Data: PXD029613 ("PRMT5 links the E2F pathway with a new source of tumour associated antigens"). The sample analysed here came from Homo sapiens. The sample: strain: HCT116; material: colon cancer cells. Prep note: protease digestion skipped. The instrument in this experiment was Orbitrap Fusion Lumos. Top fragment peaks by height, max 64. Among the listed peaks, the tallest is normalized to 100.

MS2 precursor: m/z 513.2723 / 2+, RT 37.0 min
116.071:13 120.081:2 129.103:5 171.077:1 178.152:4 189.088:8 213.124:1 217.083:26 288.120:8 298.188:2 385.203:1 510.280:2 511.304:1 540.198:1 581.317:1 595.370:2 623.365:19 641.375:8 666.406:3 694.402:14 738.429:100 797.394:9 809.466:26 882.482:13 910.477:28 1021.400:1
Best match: SEAPGQRALP
P(correct): 0.99
Close rivals: nothing close
Modifications: none; Formula: C43H72N14O15; Precursor error: -0.1 ppm; Matched intensity: 87%; Backbone bonds with an ion: 5 of 9; Source protein: Eukaryotic translation initiation factor 4 gamma 1 (EIF4G1, Q04637); Species: Homo sapiens; Measured neutral mass: 1024.530 Da
Labelled peaks:
| m/z | ion |
|---|---|
| 116.071 | y1 |
| 189.088 | a2 |
| 217.083 | b2 |
| 288.120 | b3 |
| 510.280 | internal PGQRA |
| 623.365 | internal PGQRAL |
| 641.375 | y6 |
| 738.429 | y7 |
| 797.394 | b8 |
| 809.466 | y8 |
| 882.482 | a9 |
| 910.477 | b9 |